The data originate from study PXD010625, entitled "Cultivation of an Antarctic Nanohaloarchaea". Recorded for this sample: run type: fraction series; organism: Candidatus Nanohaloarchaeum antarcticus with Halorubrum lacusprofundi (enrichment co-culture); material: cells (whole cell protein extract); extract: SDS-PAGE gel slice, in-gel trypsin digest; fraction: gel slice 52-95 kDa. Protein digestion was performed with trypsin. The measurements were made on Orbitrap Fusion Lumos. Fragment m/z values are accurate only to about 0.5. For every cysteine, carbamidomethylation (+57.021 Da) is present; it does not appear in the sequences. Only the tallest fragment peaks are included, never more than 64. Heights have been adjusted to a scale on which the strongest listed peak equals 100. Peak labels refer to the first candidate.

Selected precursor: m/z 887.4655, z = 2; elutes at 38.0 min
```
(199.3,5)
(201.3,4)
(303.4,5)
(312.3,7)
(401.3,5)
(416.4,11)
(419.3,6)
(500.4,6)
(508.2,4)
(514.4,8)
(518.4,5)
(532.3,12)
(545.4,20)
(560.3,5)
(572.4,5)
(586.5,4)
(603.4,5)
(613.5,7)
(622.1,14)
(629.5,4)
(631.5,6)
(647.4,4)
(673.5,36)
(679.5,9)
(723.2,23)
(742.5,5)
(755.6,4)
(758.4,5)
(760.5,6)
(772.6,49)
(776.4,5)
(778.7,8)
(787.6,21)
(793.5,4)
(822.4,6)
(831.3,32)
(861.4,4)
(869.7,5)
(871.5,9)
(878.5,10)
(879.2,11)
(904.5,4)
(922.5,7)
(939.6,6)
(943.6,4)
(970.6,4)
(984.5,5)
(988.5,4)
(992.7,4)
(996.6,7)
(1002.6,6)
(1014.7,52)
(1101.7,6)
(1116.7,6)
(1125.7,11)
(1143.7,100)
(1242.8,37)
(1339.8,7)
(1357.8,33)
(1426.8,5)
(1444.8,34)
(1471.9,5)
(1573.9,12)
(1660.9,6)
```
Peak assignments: 303.4 -> y2 +QR, 416.4 -> y3 +I, 545.4 -> y4 +E, 673.5 -> y5 +K, 772.6 -> y6 +V, 1014.7 -> y8 +EI, 1143.7 -> y9 +E, 572.4 -> y9(2+), 1242.8 -> y10 +V, 622.1 -> y10(2+), 1357.8 -> y11 +D, 679.5 -> y11(2+), 1444.8 -> y12 +S, 723.2 -> y12(2+), 1573.9 -> y13 +E, 787.6 -> y13(2+), 1660.9 -> y14 +S, 831.3 -> y14(2+), 201.3 -> b2 +LS, 532.3 -> b5 +ESD, 631.5 -> b6 +V, 760.5 -> b7 +E, 1002.6 -> b9 +EI, 1101.7 -> b10 +V, 1471.9 -> b13 +KEI, 755.6 -> y6-17, 1125.7 -> y9-18, 1339.8 -> y11-18, 1426.8 -> y12-18, 778.7 -> y13-18(2+), 312.3 -> b3-18, 514.4 -> b5-18, 613.5 -> b6-18, 742.5 -> b7-18, 871.5 -> b8-18, 984.5 -> b9-18, 603.4 -> a6, 861.4 -> a8, 878.5 -> precursor-18(2+)
Peptide call: LSESDVEEIVKEIQR (confident)
Mods: none | Chemical formula: C75H128N20O29 | Theoretical neutral mass: 1772.9156 Da | Measured neutral mass: 1772.916 Da | Order not fixed by the main ion series: E8-I9, Q14-R15